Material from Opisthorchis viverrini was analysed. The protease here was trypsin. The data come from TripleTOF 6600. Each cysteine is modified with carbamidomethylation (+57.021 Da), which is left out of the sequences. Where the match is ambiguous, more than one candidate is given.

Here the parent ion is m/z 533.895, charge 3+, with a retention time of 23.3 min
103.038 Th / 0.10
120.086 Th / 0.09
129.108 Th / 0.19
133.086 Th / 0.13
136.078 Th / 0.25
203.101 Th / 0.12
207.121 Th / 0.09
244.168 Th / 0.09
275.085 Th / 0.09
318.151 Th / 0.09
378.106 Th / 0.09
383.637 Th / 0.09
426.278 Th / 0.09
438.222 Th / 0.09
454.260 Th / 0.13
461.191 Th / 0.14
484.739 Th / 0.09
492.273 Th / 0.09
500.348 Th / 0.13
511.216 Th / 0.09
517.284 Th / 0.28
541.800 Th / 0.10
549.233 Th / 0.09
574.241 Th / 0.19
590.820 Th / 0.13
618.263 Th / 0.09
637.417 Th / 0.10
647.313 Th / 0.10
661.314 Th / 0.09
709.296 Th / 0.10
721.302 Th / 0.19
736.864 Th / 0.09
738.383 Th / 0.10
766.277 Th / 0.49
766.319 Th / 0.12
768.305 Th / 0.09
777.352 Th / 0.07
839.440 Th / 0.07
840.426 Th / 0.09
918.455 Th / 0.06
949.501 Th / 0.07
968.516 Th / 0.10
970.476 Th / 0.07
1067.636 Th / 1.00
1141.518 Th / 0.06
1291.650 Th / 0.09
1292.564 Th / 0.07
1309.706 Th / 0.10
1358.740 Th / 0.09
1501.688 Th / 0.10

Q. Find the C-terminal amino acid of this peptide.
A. Lysine, K.

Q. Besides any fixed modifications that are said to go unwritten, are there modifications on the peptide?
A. None.

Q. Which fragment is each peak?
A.
766.277,y6
721.302,b6
574.241,b5
709.296,y5
275.085,b2
549.233,y4
383.637,y6++

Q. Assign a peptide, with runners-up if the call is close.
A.
1. NCGELFLGCCNQK	99%

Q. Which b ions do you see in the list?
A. b2, b5 and b6.

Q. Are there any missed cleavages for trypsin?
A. None.

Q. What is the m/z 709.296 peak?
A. The ion observed at m/z 709.296 is y5. It represents the last 5 residues (CCNQK), charge 1+.